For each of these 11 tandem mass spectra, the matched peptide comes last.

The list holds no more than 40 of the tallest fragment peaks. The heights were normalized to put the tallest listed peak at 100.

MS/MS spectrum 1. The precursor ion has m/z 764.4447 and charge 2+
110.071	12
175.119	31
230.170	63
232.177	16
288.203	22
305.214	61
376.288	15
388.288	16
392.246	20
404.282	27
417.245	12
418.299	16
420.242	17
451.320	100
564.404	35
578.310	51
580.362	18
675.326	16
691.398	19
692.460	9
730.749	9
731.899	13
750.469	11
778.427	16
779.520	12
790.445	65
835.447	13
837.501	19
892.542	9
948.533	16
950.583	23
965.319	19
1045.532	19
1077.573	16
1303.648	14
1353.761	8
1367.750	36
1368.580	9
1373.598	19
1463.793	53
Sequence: [+304.2071]-SADLSGLEK[+304.2071], almost certain
Peak assignments: 305.214: cleaved tag, 392.246: b1, 451.320: y1, 578.310: b3, 580.362: y2, 691.398: b4, 750.469: y4, 778.427: b5, 835.447: b6, 837.501: y5, 948.533: b7, 950.583: y6, 1077.573: b8

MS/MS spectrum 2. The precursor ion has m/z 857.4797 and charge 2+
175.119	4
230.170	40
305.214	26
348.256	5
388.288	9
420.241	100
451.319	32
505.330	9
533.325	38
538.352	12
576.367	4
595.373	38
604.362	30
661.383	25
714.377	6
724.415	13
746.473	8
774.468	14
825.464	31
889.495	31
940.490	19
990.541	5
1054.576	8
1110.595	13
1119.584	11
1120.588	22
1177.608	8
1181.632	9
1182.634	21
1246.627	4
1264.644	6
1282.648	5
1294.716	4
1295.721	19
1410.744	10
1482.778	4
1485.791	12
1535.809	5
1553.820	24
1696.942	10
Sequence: [+304.2071]-DIAGLDTEGSK[+304.2071], almost certain
Peak assignments: 305.214: cleaved tag, 420.241: b1, 451.319: y1, 505.330: a2, 533.325: b2, 538.352: y2, 576.367: a3, 595.373: y3, 604.362: b3, 661.383: b4, 724.415: y4, 746.473: a5, 774.468: b5, 825.464: y5, 889.495: b6, 940.490: y6, 990.541: b7, 1110.595: y8, 1119.584: b8, 1181.632: y9, 1294.716: y10

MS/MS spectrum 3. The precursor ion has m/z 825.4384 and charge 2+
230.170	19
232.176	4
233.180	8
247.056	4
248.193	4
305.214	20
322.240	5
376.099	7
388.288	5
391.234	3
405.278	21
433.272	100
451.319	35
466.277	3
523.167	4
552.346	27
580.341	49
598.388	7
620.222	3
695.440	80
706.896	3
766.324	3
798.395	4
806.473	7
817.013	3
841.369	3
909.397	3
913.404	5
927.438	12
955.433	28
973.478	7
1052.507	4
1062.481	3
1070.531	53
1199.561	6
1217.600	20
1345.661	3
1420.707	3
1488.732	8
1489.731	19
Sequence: [+304.2071]-QFPC[+45.9877]EPFK[+304.2071], highly likely
Peak assignments: 247.056: PC[+45.9877] internal, 305.214: cleaved tag, 376.099: PC[+45.9877]E internal, 405.278: a1, 433.272: b1, 451.319: y1, 523.167: FPC[+45.9877]E internal, 552.346: a2, 580.341: b2, 598.388: y2, 620.222: PC[+45.9877]EPF internal, 695.440: y3, 806.473: y4-18, 927.438: a5, 955.433: b5, 973.478: y5, 1070.531: y6, 1199.561: b7, 1217.600: y7

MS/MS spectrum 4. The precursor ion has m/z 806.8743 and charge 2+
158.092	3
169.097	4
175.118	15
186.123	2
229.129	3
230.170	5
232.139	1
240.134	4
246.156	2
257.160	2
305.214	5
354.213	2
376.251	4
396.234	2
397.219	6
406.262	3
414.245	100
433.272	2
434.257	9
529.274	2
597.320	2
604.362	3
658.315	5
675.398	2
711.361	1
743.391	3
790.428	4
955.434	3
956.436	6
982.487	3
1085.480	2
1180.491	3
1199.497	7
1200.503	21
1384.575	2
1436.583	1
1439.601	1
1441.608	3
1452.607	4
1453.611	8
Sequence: [+304.2071]-EYNEDEDPAAR, almost certain
Peak assignments: 158.092: y1-17, 169.097: PA internal, 175.118: y1, 229.129: y2-17, 240.134: PAA internal, 246.156: y2, 305.214: cleaved tag, 396.234: y4-18, 397.219: y4-17, 406.262: a1, 414.245: y4, 434.257: b1, 529.274: y5, 597.320: b2, 658.315: y6, 711.361: b3, 955.434: b5, 1199.497: b7

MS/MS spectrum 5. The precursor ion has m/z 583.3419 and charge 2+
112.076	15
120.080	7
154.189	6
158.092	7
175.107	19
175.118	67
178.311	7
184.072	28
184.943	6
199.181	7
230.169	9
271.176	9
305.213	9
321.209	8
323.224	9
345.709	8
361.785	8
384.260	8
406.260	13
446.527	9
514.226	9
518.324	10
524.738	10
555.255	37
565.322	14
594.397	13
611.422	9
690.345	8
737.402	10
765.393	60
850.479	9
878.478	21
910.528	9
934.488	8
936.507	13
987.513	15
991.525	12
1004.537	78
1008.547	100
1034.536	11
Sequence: [+304.2071]-TC[+45.9877]PLLLR, highly likely
Peak assignments: 158.092: y1-17, 175.118: y1, 271.176: y2-17, 305.213: cleaved tag, 384.260: y3-17, 406.260: b1, 555.255: b2, 594.397: y5-17, 611.422: y5, 737.402: a4, 765.393: b4, 850.479: a5, 878.478: b5

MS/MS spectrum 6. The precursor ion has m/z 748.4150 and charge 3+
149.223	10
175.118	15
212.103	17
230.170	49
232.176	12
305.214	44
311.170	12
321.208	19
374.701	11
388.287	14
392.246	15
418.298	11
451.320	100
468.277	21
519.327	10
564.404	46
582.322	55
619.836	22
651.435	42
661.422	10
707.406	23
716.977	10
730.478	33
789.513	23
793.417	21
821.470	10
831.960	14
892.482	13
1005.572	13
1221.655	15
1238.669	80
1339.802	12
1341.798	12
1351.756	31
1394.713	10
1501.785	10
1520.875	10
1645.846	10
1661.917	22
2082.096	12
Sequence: [+304.2071]-YNPNVLPVQC[+45.9877]TGK[+304.2071]R, highly likely
Peak assignments: 175.118: y1, 305.214: cleaved tag, 311.170: PNV internal, 468.277: b1, 582.322: b2, 619.836: y8^2, 793.417: b4, 892.482: b5, 1005.572: b6, 1221.655: y8-17, 1238.669: y8, 1351.756: y9, 1661.917: y12

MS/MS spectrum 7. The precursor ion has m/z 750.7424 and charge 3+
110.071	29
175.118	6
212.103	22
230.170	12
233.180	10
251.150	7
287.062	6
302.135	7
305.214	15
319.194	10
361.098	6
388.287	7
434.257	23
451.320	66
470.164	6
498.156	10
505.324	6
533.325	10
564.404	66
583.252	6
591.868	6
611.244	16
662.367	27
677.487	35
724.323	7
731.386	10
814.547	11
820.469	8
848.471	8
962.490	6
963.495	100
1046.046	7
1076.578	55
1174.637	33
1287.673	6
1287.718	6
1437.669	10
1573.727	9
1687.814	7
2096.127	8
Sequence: [+304.2071]-EVESVDLPNC[+45.9877]HLIK[+304.2071], highly likely
Peak assignments: 110.071: immonium H, 212.103: PN internal, 251.150: HL internal, 287.062: C[+45.9877]H internal, 302.135: SVD internal, 305.214: cleaved tag, 361.098: PNC[+45.9877] internal, 434.257: b1, 451.320: y1, 498.156: PNC[+45.9877]H internal, 533.325: b2, 564.404: y2, 611.244: PNC[+45.9877]HL internal, 662.367: b3, 677.487: y3, 724.323: PNC[+45.9877]HLI internal, 731.386: b4-18, 814.547: y4, 820.469: a5, 848.471: b5, 963.495: b6, 1076.578: b7, 1174.637: y7, 1287.673: b9, 1287.718: y8, 1573.727: b11

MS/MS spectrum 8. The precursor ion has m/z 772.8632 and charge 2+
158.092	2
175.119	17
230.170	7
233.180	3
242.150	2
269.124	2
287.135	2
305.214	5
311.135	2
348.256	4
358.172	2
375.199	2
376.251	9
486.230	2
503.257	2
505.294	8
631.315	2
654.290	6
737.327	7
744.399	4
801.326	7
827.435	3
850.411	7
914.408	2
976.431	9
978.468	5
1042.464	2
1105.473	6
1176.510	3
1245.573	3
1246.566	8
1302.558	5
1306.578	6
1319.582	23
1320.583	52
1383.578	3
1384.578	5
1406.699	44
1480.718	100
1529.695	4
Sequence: [+304.2071]-AEC[+45.9877]M[+15.9949]LQQAER, highly likely
Peak assignments: 158.092: y1-17, 175.119: y1, 287.135: y2-17, 305.214: cleaved tag, 348.256: a1, 358.172: y3-17, 375.199: y3, 376.251: b1, 486.230: y4-17, 503.257: y4, 505.294: b2, 631.315: y5, 654.290: b3, 737.327: b4-64, 744.399: y6, 801.326: b4, 827.435: y7-64, 850.411: b5-64, 914.408: b5, 976.431: y8-64, 978.468: b6-64, 1042.464: b6, 1105.473: y9-64

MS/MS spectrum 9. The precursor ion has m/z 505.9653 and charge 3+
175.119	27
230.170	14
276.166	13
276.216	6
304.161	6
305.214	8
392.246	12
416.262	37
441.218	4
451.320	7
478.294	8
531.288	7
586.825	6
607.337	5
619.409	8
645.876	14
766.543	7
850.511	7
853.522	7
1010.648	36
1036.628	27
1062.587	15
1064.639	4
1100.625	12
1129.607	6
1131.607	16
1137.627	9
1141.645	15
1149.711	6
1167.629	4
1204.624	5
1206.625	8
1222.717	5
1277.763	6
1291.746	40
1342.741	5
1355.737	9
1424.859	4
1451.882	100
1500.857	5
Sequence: [+304.2071]-M[+15.9949]K[+304.2071]TDIQR, highly likely
Peak assignments: 175.119: y1, 305.214: cleaved tag, 416.262: y3, 531.288: y4, 1036.628: b4-64, 1064.639: y6, 1100.625: b4, 1149.711: b5-64, 1277.763: b6-64

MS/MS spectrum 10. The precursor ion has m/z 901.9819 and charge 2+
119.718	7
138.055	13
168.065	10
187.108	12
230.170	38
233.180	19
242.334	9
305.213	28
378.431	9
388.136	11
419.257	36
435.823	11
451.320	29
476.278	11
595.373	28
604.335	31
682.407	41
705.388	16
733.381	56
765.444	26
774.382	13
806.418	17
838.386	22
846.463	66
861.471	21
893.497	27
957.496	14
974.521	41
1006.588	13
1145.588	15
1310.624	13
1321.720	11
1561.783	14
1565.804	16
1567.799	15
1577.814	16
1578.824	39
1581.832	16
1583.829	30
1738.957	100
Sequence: [+304.2071]-NGQEIQM[+15.9949]SGSK[+304.2071], almost certain
Peak assignments: 305.213: cleaved tag, 419.257: b1, 451.320: y1, 476.278: b2, 595.373: y3, 604.335: b3, 682.407: y4, 705.388: a4, 733.381: b4, 765.444: y5-64, 846.463: b5, 893.497: y6-64, 957.496: y6, 974.521: b6, 1006.588: y7-64

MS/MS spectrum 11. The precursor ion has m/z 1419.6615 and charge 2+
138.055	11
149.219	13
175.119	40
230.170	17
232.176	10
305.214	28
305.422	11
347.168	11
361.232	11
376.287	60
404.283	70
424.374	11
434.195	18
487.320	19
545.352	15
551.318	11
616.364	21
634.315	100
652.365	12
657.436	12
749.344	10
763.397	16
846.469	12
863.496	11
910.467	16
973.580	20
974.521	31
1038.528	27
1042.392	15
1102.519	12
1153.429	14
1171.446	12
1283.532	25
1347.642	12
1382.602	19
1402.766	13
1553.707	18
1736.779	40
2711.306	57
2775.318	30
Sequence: [+304.2071]-VM[+15.9949]EM[+15.9949]FQPSAVVLQC[+45.9877]GSDSLSGDR, highly likely
Peak assignments: 175.119: y1, 305.214: cleaved tag, 347.168: y3, 376.287: a1, 404.283: b1, 434.195: y4, 487.320: b2-64, 551.318: b2, 616.364: b3-64, 634.315: y6, 652.365: a3, 749.344: y7, 763.397: b4-64, 910.467: b5-64, 1038.528: b6-64, 1042.392: y10, 1102.519: b6, 1153.429: y11-17, 1283.532: y12, 1382.602: y13, 1736.779: y17

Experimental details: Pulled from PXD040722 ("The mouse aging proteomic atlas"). The sample analysed here came from Mus musculus. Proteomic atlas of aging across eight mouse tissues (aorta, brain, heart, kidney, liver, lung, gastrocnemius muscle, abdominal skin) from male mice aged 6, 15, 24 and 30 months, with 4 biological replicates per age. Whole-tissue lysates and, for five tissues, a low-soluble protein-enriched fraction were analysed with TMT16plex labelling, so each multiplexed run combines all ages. The digestion used trypsin. The experiment used Orbitrap Fusion Lumos as its mass spectrometer.